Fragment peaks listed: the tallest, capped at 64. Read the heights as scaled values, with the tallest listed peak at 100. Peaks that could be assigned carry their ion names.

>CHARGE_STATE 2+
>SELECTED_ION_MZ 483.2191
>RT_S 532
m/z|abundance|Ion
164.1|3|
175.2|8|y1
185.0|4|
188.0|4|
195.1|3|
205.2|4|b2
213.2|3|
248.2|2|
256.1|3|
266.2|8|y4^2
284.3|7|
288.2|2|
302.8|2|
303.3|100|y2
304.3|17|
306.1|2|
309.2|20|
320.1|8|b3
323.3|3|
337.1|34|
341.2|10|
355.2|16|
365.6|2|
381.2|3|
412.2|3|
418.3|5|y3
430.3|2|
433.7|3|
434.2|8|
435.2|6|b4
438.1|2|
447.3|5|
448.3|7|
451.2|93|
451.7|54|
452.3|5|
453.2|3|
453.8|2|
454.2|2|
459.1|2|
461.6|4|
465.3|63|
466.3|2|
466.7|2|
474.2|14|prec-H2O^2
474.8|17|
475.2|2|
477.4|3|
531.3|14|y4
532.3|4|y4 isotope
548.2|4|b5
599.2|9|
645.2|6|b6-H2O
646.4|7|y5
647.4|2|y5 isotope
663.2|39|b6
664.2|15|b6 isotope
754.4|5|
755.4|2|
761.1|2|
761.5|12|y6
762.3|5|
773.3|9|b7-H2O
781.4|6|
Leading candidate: GM(ox)DDLDKR
Chance of being right: 0.99
Modifications: oxidation on M2
Elemental formula: C37H64N12O16S
Theoretical neutral mass: 964.4284 Da
Cleavages seen: 6 of 7
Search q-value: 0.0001
From protein: fructose-bisphosphate aldolase (AB1Y20_017193, A0AB34IAX9)
Location: 140-147
Species: Prymnesium parvum
Precursor neutral mass: 964.424 Da
Stretches of unproven order: G1-M2

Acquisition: The analysed material came from Prymnesium parvum. Sample conditions: strain: 12B1; material: lyophilized cell pellet; extract: tryptic peptides (urea/SDS lysate). The proteins had been digested by trypsin. Acquisition: CID on Orbitrap Fusion. Fragment m/z values are accurate only to about 0.5.